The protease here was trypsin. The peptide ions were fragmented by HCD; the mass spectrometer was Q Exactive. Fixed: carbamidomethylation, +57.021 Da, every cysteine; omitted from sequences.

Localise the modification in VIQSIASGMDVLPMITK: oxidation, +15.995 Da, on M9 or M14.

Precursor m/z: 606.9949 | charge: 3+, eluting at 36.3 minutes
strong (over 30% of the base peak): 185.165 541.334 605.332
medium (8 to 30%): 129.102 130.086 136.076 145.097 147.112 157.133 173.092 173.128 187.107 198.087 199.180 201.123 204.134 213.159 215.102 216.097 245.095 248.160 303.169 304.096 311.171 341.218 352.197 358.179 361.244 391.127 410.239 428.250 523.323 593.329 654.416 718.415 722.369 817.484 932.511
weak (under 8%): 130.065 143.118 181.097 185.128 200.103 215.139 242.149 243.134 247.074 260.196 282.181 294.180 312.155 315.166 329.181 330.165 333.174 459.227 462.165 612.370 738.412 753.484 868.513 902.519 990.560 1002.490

What is seen for y5++ at 303.169, y5 at 605.332 and y6 at 718.415 fits M14 and does not fit M9. With the modification at M14, the peptide reads VIQSIASGMDVLPM[+15.9949]ITK.

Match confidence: 0.99
Fragment assignments: 129.10 [y1-H2O], 130.09 [y1-NH3], 147.11 [y1], 157.13 [internal-IA-CO], 173.13 [internal-SI-CO], 185.13 [internal-IA], 185.17 [a2], 187.11 [internal-DV-CO], 198.09 [internal-QS-H2O], 201.12 [internal-SI], 213.16 [b2], 215.10 [internal-DV], 215.14 [internal-IT], 216.10 [internal-QS], 242.15 [internal-IQ], 245.10 [internal-PM[+15.9949]], 247.07 [internal-MD], 248.16 [y2], 303.17 [y5++], 304.10 [internal-GMD], 311.17 [internal-IQS-H2O], 329.18 [internal-IQS], 341.22 [b3], 358.18 [internal-LPM[+15.9949]], 361.24 [y3], 391.13 [internal-SGMD], 410.24 [b4-H2O], 428.25 [b4], 459.23 [internal-MDVL], 523.32 [b5-H2O], 541.33 [b5], 605.33 [y5], 612.37 [b6], 654.42 [y6-CH4SO], 718.42 [y6], 738.41 [b8-H2O], 753.48 [y7-CH4SO], 817.48 [y7], 868.51 [y8-CH4SO], 932.51 [y8], 1002.49 [b10]